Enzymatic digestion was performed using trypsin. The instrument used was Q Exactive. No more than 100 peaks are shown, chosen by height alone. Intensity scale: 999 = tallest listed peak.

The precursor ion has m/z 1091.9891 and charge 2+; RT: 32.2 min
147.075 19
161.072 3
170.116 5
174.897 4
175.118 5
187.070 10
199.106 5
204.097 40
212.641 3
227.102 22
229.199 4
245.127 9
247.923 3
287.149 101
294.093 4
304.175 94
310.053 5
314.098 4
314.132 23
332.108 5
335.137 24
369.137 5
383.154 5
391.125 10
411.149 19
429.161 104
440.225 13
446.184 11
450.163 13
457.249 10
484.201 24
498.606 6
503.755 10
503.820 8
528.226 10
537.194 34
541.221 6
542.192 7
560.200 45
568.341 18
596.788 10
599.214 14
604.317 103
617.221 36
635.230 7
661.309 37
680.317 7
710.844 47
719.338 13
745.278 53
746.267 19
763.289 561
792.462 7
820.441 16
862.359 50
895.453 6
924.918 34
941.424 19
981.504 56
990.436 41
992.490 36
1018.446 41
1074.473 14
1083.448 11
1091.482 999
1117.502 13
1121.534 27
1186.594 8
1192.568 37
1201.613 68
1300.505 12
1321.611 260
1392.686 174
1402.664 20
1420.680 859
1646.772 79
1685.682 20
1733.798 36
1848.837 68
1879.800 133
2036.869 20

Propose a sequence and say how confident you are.
FRPPPPQGDEAEVPESDMGQ
Confidence: 99%

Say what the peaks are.
1420.680 = b13, 763.289 = y7, 1321.611 = b12, 1392.686 = a13, 1879.800 = y18, 429.161 = int. PESD, 287.149 = b2-NH3, 304.175 = b2, 1646.772 = b15, 1848.837 = b17, 745.278 = y7-H2O, 862.359 = y8, 710.844 = b13^2, 560.200 = int. PESDM, 1018.446 = y19^2, 990.436 = b18^2, 204.097 = y2, 1192.568 = b11, 661.309 = b12^2, 992.490 = b9, 617.221 = int. PESDMG, 1733.798 = b16, 537.194 = y5, 924.918 = b17^2, 1121.534 = b10, 335.137 = y3, 314.132 = int. PES, 227.102 = int. PE, 1402.664 = b13-H2O, 1685.682 = y16, 147.075 = y1, 746.267 = y7-NH3, 820.441 = b7, 450.163 = y4, 187.070 = y2-NH3, 391.125 = int. SDMG, 596.788 = b11^2, 332.108 = int. ESD, 199.106 = int. PE-CO, 314.098 = int. ESD-H2O

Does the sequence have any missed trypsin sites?
There are none.

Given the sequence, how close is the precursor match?
Calculation gives m/z 1091.9891, hence an error of 0.0 ppm.

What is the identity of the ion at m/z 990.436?
The ion at m/z 990.436 is b18^2, corresponding to the first 18 residues (FRPPPPQGDEAEVPESDM), charge 2+.

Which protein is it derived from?
Hsp70-Hsp90 organizing protein 1 (HOP1, Q9LNB6), residues 190 to 209; number of other genes with the same peptide: 1.